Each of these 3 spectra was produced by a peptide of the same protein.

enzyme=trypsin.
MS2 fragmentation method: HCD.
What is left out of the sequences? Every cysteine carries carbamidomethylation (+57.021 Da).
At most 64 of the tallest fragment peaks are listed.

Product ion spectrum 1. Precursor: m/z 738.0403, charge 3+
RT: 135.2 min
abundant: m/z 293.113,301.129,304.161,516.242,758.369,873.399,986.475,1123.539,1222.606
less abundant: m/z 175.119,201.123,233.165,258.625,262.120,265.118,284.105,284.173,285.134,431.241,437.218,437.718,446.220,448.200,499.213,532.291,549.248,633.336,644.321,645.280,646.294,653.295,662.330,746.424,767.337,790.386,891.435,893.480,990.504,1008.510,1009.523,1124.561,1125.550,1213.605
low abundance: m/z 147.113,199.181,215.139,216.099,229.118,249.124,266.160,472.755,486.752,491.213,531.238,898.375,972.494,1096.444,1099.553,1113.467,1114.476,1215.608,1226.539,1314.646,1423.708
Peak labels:
147.113	y(1)
284.173	y(2)
431.241	y(3)
532.291	y(4)
633.336	y(5)
746.424	y(6)
893.480	y(7)
1008.510	y(8)
1123.539	y(9)
1222.606	y(10)
301.129	b(2)
448.200	b(3)
549.248	b(4)
662.330	b(5)
790.386	b(6)
891.435	b(7)
446.220	b(7)^2
990.504	b(8)
266.160	y(2)-H2O
531.238	b(4)-H2O
644.321	b(5)-H2O
437.218	b(7)-H2O^2
972.494	b(8)-H2O
486.752	b(8)-H2O^2
491.213	int. DDFL
Sequence: YHFTIQTVVDDFLTTFHK (prob. 99%)

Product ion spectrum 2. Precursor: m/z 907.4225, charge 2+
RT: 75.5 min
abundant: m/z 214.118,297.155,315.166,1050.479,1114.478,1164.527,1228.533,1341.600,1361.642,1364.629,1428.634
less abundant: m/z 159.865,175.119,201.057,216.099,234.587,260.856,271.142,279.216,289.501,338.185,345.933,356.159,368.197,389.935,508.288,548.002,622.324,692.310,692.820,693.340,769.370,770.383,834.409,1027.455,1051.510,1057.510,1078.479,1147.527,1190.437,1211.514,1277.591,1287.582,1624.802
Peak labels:
175.119	y(1)
338.185	y(2)
508.288	y(4)
622.324	y(5)
769.370	y(6)
1027.455	y(8)
1114.478	y(9)
1228.533	y(10)
1341.600	y(11)
1428.634	y(12)
214.118	b(2)
315.166	b(3)
834.409	y(7)-CH4SO
1050.479	y(9)-CH4SO
1164.527	y(10)-CH4SO
1211.514	y(10)-NH3
297.155	b(3)-H2O
368.197	b(4)-H2O
216.099	int. NT
Sequence: VNTASLNSEEM[Oxidation]NGLYR (prob. 99%)

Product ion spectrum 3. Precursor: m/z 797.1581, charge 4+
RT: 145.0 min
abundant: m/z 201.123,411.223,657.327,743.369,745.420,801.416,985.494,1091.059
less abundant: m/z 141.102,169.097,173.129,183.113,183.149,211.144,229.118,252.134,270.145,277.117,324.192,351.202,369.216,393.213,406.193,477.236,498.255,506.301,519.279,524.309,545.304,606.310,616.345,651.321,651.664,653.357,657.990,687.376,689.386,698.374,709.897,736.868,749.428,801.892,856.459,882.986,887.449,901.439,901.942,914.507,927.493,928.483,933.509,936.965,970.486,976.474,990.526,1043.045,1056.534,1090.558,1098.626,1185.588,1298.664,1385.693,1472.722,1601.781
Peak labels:
406.193	y(4)
519.279	y(5)
606.310	y(6)
743.369	y(7)
856.459	y(8)
927.493	y(9)
1056.534	y(10)
1185.588	y(11)
1298.664	y(12)
1385.693	y(13)
1472.722	y(14)
736.868	y(14)^2
1601.781	y(15)
901.439	y(17)^2
936.965	y(18)^2
985.494	y(19)^2
657.327	y(19)^3
1090.558	y(21)^2
229.118	b(2)
689.386	b(6)
976.474	y(19)-H2O^2
324.192	b(3)-H2O
411.223	b(4)-H2O
524.309	b(5)-H2O
887.449	b(8)-H2O
201.123	a(2)
141.102	int. PA-CO
169.097	int. PA
183.149	int. PL-CO
211.144	int. PL
252.134	int. PAT-H2O
270.145	int. PAT
277.117	int. FE
369.216	int. PATV
477.236	int. SLFE
498.255	int. PATVE
901.942	y(17)^2 M+1
1091.059	y(21)^2 M+1
Sequence: EVLSLFESTPLPATVESSLEEALHSLGSDK (prob. 99%)

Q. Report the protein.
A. Phosphoenolpyruvate synthase (ppsA, Q6MIK2, Bdellovibrio bacteriovorus).

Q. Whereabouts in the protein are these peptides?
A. EVLSLFESTPLPATVESSLEEALHSLGSDK (77-106), VNTASLNSEEMNGLYR (262-277), YHFTIQTVVDDFLTTFHK (451-468).

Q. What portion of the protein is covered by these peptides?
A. 64 of the 894 residues, or 7%.